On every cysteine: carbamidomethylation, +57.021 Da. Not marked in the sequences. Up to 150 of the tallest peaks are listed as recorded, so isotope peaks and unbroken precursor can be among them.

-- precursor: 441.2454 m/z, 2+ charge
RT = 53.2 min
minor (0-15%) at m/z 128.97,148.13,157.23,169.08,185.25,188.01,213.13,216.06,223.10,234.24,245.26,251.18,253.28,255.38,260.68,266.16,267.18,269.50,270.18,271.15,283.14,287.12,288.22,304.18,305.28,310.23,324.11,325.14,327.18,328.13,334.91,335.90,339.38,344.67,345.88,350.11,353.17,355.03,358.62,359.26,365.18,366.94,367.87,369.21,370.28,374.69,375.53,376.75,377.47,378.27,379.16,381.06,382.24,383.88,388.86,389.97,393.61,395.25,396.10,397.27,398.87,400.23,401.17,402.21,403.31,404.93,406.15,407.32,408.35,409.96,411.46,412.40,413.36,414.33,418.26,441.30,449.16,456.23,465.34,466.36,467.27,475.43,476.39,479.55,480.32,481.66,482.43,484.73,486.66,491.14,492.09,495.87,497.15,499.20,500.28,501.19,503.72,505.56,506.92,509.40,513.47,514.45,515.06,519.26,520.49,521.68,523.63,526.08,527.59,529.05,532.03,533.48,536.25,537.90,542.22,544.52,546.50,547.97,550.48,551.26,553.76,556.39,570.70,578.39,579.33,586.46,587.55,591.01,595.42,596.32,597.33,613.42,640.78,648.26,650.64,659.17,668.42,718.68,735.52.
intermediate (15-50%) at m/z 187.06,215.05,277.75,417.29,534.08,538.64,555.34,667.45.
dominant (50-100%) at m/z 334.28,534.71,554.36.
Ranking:
#1 DVIHIRE (prob. 0.99)
Modified residues: none
Calculated monoisotopic mass: 880.4767 Da
Mass error: -0.5 ppm
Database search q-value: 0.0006
Source protein: Pyruvate kinase (pyk1, Q10208)
Location: 227-233
Neutral mass: 880.476 Da
Ion assignments: [(187.06, "a2"), (215.05, "b2"), (277.75, "y4^2"), (304.18, "y2"), (310.23, "b3-H2O"), (334.28, "y5^2"), (367.87, "b6^2"), (383.88, "y6^2"), (400.23, "y3-NH3"), (417.29, "y3"), (418.26, "y3 13C"), (465.34, "b4"), (466.36, "b4 13C"), (554.36, "y4"), (555.34, "y4 13C"), (578.39, "b5"), (579.33, "b5 13C"), (667.45, "y5"), (668.42, "y5 13C")]

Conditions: The sample was taken from Schizosaccharomyces pombe OY26. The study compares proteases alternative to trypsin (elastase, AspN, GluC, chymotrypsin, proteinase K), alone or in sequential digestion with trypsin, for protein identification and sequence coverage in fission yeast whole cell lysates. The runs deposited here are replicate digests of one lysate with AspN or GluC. Sample conditions: strain: oy26; material: whole cell lysate; extract: in-gel digest with GluC. The digestion used Glu-C. The measurements used LTQ Orbitrap Elite as the mass spectrometer and CID for fragmentation. Fragment masses are of low resolution, good to about 0.5 m/z.